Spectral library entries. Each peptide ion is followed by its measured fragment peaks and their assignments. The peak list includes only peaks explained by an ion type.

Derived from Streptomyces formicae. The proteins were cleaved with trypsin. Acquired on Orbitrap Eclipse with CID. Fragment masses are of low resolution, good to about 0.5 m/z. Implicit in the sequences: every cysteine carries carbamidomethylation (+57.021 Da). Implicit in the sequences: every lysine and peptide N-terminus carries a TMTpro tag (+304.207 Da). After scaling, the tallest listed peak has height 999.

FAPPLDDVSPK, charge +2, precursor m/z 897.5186
<peaks>
424.2 : 90 <a1>
451.3 : 98 <y1>
452.3 : 334 <b1>
523.3 : 518 <b2>
548.4 : 422 <y2>
635.4 : 190 <y3>
636.3 : 244 <y9^2+>
734.5 : 167 <y4>
830.4 : 60 <b5>
849.5 : 181 <y5>
945.5 : 169 <b6>
1060.5 : 220 <b7>
1061.6 : 45 <b7 isotope>
1159.6 : 238 <b8>
1174.6 : 61 <y8>
1218.7 : 109 <a9>
1228.6 : 75 <b9-H2O>
1246.7 : 319 <b9>
1271.7 : 999 <y9>
1272.7 : 136 <y9 isotope>
1342.7 : 270 <y10>
</peaks>
Probability: 0.99

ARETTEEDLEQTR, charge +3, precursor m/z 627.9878
<peaks>
404.2 : 122 <y3>
496.8 : 111 <b6^2+>
609.9 : 121 <b8-H2O^2+>
618.8 : 999 <b8^2+>
622.1 : 153 <p-H2O^3+>
646.4 : 485 <y5>
647.3 : 126 <y5 isotope>
675.3 : 125 <b9^2+>
739.8 : 236 <b10^2+>
761.4 : 97 <y6>
804.0 : 117 <b11^2+>
854.4 : 108 <b12^2+>
863.4 : 524 <b5>
890.4 : 145 <y7>
</peaks>
Probability: 0.99

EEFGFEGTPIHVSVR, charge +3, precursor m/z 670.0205
<peaks>
299.2 : 107 <y5^2+>
361.2 : 128 <y3>
404.3 : 282 <y7^2+>
460.3 : 155 <y4>
474.4 : 250 <y9-H2O^2+>
563.2 : 123 <b2>
597.3 : 217 <y5>
601.3 : 118 <b8^2+>
612.5 : 424 <y11-H2O^2+>
710.4 : 179 <b3 or y6>
767.5 : 582 <b4>
768.5 : 116 <b4 isotope>
774.9 : 110 <b11^2+>
807.6 : 999 <y7>
808.5 : 280 <y7 isotope>
824.5 : 169 <b12^2+>
908.6 : 138 <y8 or b14-H2O^2+>
914.5 : 281 <b5>
915.5 : 127 <b5 isotope>
917.5 : 101 <b14^2+>
965.6 : 242 <y9>
966.6 : 97 <y9 isotope>
1043.5 : 247 <b6>
1100.6 : 90 <b7>
1201.6 : 186 <b8>
</peaks>
Probability: 0.99

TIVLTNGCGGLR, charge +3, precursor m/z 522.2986
<peaks>
402.3 : 229 <y4>
474.3 : 214 <y9^2+ or b6^2+>
501.4 : 330 <b2-H2O>
516.3 : 999 <p-H2O^3+>
562.4 : 219 <y5>
618.4 : 930 <b3>
695.9 : 143 <b11^2+>
731.6 : 521 <b4>
732.5 : 148 <b4 isotope>
733.4 : 471 <y7>
734.3 : 140 <y7 isotope>
817.4 : 191 <y8-NH3>
834.4 : 313 <y8>
</peaks>
Probability: 0.99